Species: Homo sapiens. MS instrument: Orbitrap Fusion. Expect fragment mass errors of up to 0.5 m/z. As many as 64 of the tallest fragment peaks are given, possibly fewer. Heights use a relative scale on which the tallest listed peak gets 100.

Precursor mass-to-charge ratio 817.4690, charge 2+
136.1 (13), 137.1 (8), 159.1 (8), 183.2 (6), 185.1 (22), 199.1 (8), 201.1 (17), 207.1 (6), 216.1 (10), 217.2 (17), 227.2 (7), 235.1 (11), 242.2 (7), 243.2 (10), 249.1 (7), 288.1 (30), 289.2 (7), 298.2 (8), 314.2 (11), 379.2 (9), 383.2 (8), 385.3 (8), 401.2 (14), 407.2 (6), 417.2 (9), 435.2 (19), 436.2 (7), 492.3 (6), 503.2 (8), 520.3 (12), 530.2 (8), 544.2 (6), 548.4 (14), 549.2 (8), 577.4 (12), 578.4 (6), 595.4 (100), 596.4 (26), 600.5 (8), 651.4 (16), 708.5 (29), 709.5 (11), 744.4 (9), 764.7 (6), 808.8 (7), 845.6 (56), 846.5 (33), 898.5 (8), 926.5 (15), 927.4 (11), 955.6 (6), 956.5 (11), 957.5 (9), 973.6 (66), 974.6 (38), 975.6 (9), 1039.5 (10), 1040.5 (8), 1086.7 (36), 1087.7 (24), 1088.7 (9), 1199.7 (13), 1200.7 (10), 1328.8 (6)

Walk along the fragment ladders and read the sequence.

The precursor ion (m/z 817.4690, charge 2+) has a neutral mass of 1632.923 Da.

y ions, from the C-terminus, starting at water plus a proton (19.018):
y? 185.1: +166.1 = a gap, left open
y? 298.2: +113.1 = L/I
y? 385.3: +87.1 = S
y? 595.4: +210.1 = possibly L/I + P (order not shown)
y? 708.5: +113.1 = L/I
y? 845.6: +137.1 = H
y? 973.6: +128.0 = K/Q
y? 1086.7: +113.1 = L/I
y? 1199.7: +113.0 = L/I
y? 1328.8: +129.1 = E
Remaining mass between the last y ion and MH+: 305.1 = a gap, left open

b ions in order from the N-terminus, measured from a proton (1.007):
b2 235.1: +234.1 = possibly A + Y, or F + S, or H + P, or M(+15.99) + S (order not shown)
b4 435.2: +200.1 = possibly A + E, or L/I + S, or T + V (order not shown)
b5 548.4: +113.2 = L/I
b? 926.5: +378.1 = a gap, left open
b? 1039.5: +113.0 = L/I

Across the two ladders, b 235.1 to the complement of y 1328.8: 71.0 = A

Result: (234.1 Da)AELL(K/Q)HL(210.1 Da)SL(166.1 Da), incomplete where a mass is shown. L = Leu or Ile.

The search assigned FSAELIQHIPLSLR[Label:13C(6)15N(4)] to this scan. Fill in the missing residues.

Gap 234.1 -> FS (234.100)
Gap 210.1 -> PL (210.137)
Gap 166.1 -> R[Label:13C(6)15N(4)] (166.109)
Calculated mass 1632.923 Da; observed 1632.923 Da.

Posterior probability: 99%
Identified fragments:
| m/z | ion |
|---|---|
| 185.1 | y_1 |
| 207.1 | a_2 |
| 217.2 | b_2-H2O |
| 235.1 | b_2 |
| 288.1 | b_3-H2O |
| 298.2 | y_2 |
| 385.3 | y_3 |
| 407.2 | a_4 |
| 417.2 | b_4-H2O |
| 435.2 | b_4 |
| 436.2 | b_4 13C |
| 520.3 | a_5 |
| 530.2 | b_5-H2O |
| 548.4 | b_5 |
| 577.4 | y_5-H2O |
| 595.4 | y_5 |
| 596.4 | y_5 13C |
| 600.5 | y_10++ |
| 708.5 | y_6 |
| 709.5 | y_6 13C |
| 845.6 | y_7 |
| 846.5 | y_7 13C |
| 898.5 | a_8 |
| 926.5 | b_8 |
| 927.4 | b_8 13C |
| 955.6 | y_8-H2O |
| 956.5 | y_8-NH3 |
| 957.5 | y_8-NH3 13C |
| 973.6 | y_8 |
| 974.6 | y_8 13C |
| 1039.5 | b_9 |
| 1040.5 | b_9 13C |
| 1086.7 | y_9 |
| 1087.7 | y_9 13C |
| 1199.7 | y_10 |
| 1200.7 | y_10 13C |
| 1328.8 | y_11 |